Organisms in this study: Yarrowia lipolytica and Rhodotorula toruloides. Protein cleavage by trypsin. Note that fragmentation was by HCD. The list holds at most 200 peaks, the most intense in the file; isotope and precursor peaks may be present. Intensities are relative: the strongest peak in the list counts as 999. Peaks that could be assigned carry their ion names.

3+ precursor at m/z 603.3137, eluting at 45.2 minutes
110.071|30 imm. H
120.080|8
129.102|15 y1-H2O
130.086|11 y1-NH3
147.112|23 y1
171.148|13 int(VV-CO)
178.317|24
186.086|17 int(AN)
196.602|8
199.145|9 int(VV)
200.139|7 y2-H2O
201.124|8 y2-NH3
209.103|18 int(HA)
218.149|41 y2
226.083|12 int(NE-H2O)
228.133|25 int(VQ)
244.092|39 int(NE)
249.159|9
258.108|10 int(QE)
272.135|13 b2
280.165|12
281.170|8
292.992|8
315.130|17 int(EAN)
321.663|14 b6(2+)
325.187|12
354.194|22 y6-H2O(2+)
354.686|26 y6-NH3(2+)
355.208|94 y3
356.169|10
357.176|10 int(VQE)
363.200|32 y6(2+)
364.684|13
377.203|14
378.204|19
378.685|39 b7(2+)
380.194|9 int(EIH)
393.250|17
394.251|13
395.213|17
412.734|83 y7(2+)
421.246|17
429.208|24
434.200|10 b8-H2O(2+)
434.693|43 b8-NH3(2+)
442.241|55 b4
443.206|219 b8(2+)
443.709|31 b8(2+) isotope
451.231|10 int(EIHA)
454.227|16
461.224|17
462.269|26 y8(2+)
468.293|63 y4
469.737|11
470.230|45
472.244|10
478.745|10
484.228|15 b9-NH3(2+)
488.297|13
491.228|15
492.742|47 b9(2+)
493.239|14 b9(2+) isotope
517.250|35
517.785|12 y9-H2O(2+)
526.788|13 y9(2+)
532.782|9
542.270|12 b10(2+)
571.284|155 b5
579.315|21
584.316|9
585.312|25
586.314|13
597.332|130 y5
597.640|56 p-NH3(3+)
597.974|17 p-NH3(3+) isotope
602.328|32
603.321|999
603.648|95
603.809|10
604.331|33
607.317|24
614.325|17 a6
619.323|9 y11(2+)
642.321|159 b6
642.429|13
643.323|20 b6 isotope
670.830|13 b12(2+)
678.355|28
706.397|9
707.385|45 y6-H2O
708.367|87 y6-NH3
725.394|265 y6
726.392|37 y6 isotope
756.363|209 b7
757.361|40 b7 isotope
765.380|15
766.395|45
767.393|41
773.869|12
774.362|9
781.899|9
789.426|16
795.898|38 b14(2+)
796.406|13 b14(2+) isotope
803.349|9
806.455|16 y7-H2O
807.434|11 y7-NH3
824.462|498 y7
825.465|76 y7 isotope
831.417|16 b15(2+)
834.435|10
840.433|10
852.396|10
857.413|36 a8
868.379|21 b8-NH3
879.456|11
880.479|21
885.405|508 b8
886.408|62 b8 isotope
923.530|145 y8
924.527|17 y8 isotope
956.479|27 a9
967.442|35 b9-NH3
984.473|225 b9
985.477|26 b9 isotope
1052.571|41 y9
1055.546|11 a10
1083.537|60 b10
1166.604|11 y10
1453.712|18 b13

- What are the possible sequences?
  1. RDGLEANEVVQEIHAK, 99%

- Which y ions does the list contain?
  y1, y2, y3, y4, y5, y6, y7, y8, y9, y10 and y11.

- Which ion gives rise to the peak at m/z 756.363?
  The peak at m/z 756.363 comes from b7, that is, the first 7 residues (RDGLEAN), charge 1+.